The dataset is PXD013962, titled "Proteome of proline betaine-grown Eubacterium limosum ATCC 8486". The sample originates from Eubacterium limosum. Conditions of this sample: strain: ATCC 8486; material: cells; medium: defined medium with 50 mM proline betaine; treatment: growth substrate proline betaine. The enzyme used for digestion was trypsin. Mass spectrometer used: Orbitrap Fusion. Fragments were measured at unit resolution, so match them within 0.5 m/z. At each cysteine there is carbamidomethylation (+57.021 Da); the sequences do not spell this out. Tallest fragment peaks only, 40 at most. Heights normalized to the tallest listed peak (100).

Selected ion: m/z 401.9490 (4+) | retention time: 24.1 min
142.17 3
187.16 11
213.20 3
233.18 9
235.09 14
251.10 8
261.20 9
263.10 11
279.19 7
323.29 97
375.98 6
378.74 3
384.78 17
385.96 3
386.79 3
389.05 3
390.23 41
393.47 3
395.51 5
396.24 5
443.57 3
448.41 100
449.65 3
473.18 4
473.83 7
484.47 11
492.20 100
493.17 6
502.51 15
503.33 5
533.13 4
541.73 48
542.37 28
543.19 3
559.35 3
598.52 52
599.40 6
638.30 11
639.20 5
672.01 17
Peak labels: y5^2 at 279.19, y7^2 +PN at 384.78, y9^2 +AK at 484.47, y9^3 at 323.29, y10^2 +D at 541.73, y11^2 +L at 598.52, y12^2 +F at 672.01, y13^3 +M at 492.20, b2 +MM at 263.10, b5 +FLD at 638.30, y2-NH3 at 261.20, a2 at 235.09, y12^3 or y8^2 at 448.41, b5 isotope at 639.20
Best match: MMFLDAKPNAAHMK
Certainty: very high, 99%
Modifications: none; Theoretical neutral mass: 1603.7673 Da; Precursor mass error: -0.3 ppm; Bonds covered: 7 of 13; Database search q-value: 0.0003; Observed mass: 1603.767 Da; Residues whose order the peaks leave open: A6-K7, P8-N9, A10-K14